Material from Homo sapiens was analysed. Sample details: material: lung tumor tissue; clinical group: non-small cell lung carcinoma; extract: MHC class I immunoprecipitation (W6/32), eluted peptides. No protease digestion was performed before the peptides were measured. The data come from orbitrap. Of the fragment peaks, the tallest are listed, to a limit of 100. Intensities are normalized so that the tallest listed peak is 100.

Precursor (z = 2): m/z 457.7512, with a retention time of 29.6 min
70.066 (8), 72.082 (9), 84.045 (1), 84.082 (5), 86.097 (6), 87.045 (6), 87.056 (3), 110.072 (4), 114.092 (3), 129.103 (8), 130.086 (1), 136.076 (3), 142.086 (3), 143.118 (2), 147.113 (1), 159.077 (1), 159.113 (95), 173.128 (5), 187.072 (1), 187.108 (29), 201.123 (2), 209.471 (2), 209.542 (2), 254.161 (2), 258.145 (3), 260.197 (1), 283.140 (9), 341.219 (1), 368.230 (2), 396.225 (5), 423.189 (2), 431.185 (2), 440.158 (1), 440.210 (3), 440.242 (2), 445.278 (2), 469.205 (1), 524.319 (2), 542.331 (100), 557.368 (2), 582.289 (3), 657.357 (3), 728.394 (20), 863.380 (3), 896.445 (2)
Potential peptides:
1. SVADPGQLK (99%)
Modified residues: none
Elemental formula: C39H67N11O14
Mass error: +1.0 ppm
Backbone bonds with an ion: 6 of 8
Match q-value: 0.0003
Organism: Homo sapiens
Peaks accounted for:
y1: 147.113
y2: 260.197
y4: 445.278
y5: 542.331
y6: 657.357
y7: 728.394
b2: 187.108
b3: 258.145
y1-H2O: 129.103
y1-NH3: 130.086
a2: 159.113
int. AD-CO: 159.077
int. AD: 187.072
int. PGQ: 283.140
int. PGQL: 396.225
immonium P: 70.066
immonium V: 72.082
immonium Q-NH3: 84.045
immonium K-NH3: 84.082
immonium L/I: 86.097